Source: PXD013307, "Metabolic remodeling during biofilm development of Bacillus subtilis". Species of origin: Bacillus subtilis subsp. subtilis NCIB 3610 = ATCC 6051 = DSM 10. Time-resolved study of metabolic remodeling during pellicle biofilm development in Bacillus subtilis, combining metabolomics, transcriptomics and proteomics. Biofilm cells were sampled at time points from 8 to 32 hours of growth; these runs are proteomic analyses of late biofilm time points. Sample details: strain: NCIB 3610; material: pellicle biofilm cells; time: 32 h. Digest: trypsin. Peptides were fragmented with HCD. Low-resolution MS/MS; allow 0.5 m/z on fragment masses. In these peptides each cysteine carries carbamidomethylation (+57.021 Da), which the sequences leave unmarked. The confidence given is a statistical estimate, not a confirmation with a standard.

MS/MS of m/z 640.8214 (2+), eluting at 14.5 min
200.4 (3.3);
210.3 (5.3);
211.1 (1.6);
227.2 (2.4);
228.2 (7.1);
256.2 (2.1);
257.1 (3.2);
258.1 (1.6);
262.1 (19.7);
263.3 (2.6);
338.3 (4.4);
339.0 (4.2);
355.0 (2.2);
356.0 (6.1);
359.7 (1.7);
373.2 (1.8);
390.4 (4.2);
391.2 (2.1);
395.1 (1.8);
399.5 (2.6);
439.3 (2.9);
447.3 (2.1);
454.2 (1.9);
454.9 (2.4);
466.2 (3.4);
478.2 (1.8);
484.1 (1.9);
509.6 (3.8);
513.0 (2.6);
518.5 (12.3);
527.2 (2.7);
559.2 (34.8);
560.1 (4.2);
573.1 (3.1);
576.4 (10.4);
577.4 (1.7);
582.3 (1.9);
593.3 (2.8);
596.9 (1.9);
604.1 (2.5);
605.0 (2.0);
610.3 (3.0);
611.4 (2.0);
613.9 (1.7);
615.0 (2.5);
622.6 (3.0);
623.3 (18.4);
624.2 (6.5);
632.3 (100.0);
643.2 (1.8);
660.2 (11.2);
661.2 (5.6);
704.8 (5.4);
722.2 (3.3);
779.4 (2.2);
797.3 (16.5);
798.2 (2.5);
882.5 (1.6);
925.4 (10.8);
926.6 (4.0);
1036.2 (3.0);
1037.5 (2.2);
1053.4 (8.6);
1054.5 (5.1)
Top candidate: QVQQHTPAESR
Match confidence: 0.99
Mods: none
Elemental formula: C52H85N19O19
Monoisotopic mass: 1279.6269 Da
Precursor error: +1.0 ppm
Share of listed intensity explained: 39%
Bond coverage: 7 of 10
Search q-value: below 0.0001
From protein: Polyketide synthase PksM (pksM, P40872)
Precursor neutral mass: 1279.628 Da
Order not fixed by the main ion series: P7-E9, S10-R11
Peak annotations: 262.1 [y2]; 559.2 [y5]; 660.2 [y6]; 797.3 [y7]; 925.4 [y8]; 1053.4 [y9]; 527.2 [y9++]; 576.4 [y10++]; 356.0 [b3]; 484.1 [b4]; 722.2 [b6]; 779.4 [y7-H2O]; 339.0 [b3-NH3]; 466.2 [b4-H2O]; 604.1 [b5-NH3]; 560.1 [y5 isotope]; 661.2 [y6 isotope]; 798.2 [y7 isotope]; 1054.5 [y9 isotope]